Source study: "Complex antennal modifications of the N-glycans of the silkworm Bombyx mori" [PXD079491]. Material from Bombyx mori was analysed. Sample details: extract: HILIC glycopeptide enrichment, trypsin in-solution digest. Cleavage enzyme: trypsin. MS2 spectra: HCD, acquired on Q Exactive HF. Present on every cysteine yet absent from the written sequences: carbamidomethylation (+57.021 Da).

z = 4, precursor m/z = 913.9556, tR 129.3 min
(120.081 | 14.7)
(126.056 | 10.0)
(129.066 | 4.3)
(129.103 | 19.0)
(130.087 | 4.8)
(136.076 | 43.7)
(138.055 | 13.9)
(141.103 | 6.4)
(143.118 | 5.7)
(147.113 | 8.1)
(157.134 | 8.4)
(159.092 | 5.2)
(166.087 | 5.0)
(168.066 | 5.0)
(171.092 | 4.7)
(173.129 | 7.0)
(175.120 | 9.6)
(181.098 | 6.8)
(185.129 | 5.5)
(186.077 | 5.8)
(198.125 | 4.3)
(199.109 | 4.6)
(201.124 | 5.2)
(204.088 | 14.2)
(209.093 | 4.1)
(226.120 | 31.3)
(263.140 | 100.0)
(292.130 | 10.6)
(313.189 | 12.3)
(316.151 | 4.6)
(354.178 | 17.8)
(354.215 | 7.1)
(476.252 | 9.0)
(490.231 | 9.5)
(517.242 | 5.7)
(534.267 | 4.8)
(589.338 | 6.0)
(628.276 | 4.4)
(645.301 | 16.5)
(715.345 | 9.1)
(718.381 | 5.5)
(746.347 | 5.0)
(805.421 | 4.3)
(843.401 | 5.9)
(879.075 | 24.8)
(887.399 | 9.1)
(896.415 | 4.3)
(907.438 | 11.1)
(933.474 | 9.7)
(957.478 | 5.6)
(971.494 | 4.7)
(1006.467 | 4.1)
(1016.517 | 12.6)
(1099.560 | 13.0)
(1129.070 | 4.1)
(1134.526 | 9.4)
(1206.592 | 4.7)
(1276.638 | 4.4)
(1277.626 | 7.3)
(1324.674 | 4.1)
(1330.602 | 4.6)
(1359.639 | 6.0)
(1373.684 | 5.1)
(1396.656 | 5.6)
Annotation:
166.087  y1
263.140  y2
907.438  y7
1396.656  y11
185.129  b2
313.189  b3
476.252  b4
589.338  b5
718.381  b6
805.421  b7
933.474  b8
1016.517  b17++
1129.070  b19++
1373.684  b23++
157.134  a2
181.098  int PT-H2O
198.125  int QP-CO
199.109  int PT
226.120  int QP
292.130  int QY
354.178  int QPQ
354.215  int PQK
490.231  int TYQP
517.242  int YQPQ
645.301  int PQQYQ
715.345  int PQPTYQ
746.347  int PQQTYQ
120.081  immonium F
136.076  immonium Y
ID: ALQYIESQPQKPQQTYQPQPTYQPQQYQPF 0.90
Modifications: none
Molecular formula: C167H242N42O51
Calculated mass: 3651.7634 Da
Mass error: +8.2 ppm
Share of listed intensity explained: 60%
Source protein: Putative cuticle protein (BmorCPR32, C0H6M4)
Residues: 123-152
Protein's organism: Bombyx mori
Precursor neutral mass: 3651.793 Da
Peptide ends: one end was not made by the enzyme
Residues the ladder does not order: A1-L2, P9-Q17, P18-Q19, P20-Q23, P24-Q28